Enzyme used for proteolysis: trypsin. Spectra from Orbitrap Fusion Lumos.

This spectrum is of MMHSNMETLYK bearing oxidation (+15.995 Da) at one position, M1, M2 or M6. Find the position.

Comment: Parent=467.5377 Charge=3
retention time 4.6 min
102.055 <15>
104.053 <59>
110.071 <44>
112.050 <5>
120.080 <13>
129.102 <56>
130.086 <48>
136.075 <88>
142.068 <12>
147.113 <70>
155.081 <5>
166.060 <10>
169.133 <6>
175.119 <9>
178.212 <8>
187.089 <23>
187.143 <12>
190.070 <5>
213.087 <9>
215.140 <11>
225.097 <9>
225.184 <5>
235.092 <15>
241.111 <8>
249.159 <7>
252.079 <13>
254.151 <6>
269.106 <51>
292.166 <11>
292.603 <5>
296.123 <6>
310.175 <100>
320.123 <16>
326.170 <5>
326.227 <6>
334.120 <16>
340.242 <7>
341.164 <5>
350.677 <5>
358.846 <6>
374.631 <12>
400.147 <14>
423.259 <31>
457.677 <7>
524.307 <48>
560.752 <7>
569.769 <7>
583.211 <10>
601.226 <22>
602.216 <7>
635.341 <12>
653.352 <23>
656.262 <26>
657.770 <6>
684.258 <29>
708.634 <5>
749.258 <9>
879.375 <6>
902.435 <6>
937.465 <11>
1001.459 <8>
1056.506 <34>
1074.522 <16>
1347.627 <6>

The peptide is MMHSNM(ox)ETLYK; the site is M6. Localization to M6 is in line with b3 at 400.147, b5 at 601.226 and y8 at 1001.459; localization to M2 is not. For b3 at 400.147, b5 at 601.226 and y8 at 1001.459, M6 gives a match and placement on M1 gives none.

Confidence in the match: 0.99
Peak assignments: {"E immonium": 102.055, "M immonium": 104.053, "H immonium": 110.071, "y1-H2O": 129.102, "y1-NH3": 130.086, "Y immonium": 136.075, "y1": 147.113, "int(TL-CO)": 187.143, "int(TL)": 215.140, "int(HS)": 225.097, "a2": 235.092, "int(MH-CO)": 241.111, "int(MH)": 269.106, "y2-H2O": 292.166, "b5-NH3^2": 292.603, "y2": 310.175, "b6^2": 374.631, "b3": 400.147, "y3": 423.259, "y4": 524.307, "y9-H2O^2": 560.752, "y9^2": 569.769, "b5-H2O": 583.211, "b5": 601.226, "y5-H2O": 635.341, "y5": 653.352, "b6-CH4SO": 684.258, "y8-CH4SO": 937.465, "y8": 1001.459, "y9-CH4SO": 1074.522}